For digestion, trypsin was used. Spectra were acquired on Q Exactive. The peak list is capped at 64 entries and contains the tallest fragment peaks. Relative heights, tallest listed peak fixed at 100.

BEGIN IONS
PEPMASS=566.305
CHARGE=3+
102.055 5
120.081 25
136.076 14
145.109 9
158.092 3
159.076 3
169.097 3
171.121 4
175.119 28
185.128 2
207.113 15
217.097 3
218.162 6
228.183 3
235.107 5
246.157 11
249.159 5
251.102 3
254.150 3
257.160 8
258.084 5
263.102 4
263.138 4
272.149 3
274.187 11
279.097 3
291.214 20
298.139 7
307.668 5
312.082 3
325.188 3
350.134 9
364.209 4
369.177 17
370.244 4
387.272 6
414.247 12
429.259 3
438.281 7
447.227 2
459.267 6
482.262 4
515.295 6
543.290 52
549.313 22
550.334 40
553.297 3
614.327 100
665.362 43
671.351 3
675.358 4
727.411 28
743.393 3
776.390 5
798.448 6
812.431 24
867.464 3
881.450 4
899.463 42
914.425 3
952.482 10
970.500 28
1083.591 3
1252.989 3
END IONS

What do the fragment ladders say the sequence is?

Given a precursor m/z of 566.305 and a charge of 3+, the neutral mass equals 1695.893 Da.

y series, C-terminal end first, starting from the mass of water plus a proton (19.018):
y1 175.119: +156.101 = R
y2 274.187: +99.068 = V
y3 387.272: +113.085 = L/I
y4 550.334: +163.062 = Y
y5 665.362: +115.028 = D
y6 812.431: +147.069 = F
y7 899.463: +87.032 = S
y8 970.500: +71.037 = A
y9 1083.591: +113.091 = L/I
Taking the last y ion from MH+ leaves 613.31 = a stretch that the mass alone does not identify

Here is the b series, read from the N-terminus and starting from a proton (1.007):
b1 246.157: +245.150 = T with the terminal +144.10
b3 414.247: +168.090 = a gap that may be A + P (this step gives no order)
b4 543.290: +129.043 = E
b5 614.327: +71.037 = A
b6 727.411: +113.084 = L/I
b7 798.448: +71.037 = A

What the steps support is [iTRAQ4plex]-T[168.090 Da]EALASFDYLVR; they leave the rest open. L is written for L/I.

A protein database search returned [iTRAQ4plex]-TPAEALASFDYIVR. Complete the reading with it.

PA weighs 168.090, for the gap of 168.090.
Peptide mass: 1695.895 Da (calculated).

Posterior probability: 99%
Annotation: 102.06 -> imm. E | 120.08 -> imm. F | 136.08 -> imm. Y | 145.11 -> tag ion | 158.09 -> y1-NH3 | 159.08 -> int AS | 169.10 -> int PA | 175.12 -> y1 | 185.13 -> int AL | 207.11 -> int SF-CO | 217.10 -> int SF-H2O | 218.16 -> a1 | 235.11 -> int SF | 246.16 -> b1 | 251.10 -> int DY-CO | 257.16 -> y2-NH3 | 263.10 -> int FD | 274.19 -> y2 | 279.10 -> int DY | 298.14 -> int PAE | 350.13 -> int SFD | 369.18 -> int PAEA | 370.24 -> y3-NH3 | 387.27 -> y3 | 414.25 -> b3 | 482.26 -> int PAEAL | 515.30 -> a4 | 543.29 -> b4 | 550.33 -> y4 | 553.30 -> int PAEALA | 614.33 -> b5 | 665.36 -> y5 | 727.41 -> b6 | 798.45 -> b7 | 812.43 -> y6 | 867.46 -> b8-H2O | 881.45 -> y7-H2O | 899.46 -> y7 | 952.48 -> y8-H2O | 970.50 -> y8 | 1083.59 -> y9